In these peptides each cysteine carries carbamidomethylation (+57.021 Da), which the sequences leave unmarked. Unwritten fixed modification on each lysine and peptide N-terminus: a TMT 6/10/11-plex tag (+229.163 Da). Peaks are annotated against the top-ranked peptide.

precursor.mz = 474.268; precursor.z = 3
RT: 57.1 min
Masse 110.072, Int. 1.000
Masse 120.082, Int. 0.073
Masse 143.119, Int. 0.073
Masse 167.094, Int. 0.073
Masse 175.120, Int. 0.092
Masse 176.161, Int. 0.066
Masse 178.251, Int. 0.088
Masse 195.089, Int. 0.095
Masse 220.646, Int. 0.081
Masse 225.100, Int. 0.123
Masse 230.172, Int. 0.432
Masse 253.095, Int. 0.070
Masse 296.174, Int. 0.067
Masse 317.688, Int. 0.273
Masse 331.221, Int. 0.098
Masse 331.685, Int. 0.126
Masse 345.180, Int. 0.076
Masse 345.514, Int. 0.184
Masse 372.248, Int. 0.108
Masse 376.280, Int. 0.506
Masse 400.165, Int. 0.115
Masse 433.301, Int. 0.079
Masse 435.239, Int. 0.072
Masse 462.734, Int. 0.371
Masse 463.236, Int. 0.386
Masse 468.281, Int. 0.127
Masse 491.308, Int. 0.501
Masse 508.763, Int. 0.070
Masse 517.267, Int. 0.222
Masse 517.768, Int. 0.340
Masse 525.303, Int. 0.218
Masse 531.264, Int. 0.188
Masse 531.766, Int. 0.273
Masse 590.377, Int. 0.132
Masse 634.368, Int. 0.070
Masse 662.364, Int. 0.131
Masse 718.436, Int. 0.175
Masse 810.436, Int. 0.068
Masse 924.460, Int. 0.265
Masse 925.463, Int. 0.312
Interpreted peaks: 175.120 y1 | 435.239 y3 | 296.174 y4++ | 372.248 b2 | 230.172 whole tag
Candidate: AALTEDRPYR
Est. probability: 55%
Not ruled out: none found
Precursor neutral mass: 1419.782 Da

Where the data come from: The sample material stems from Desulfitobacterium hafniense DCB-2. Recorded for this sample: strain: DCB-2; material: cells; extract: OFF-Gel peptide fraction; fraction: 08. The protease here was trypsin. Fragmentation was carried out by HCD, with Orbitrap Fusion Lumos as the instrument.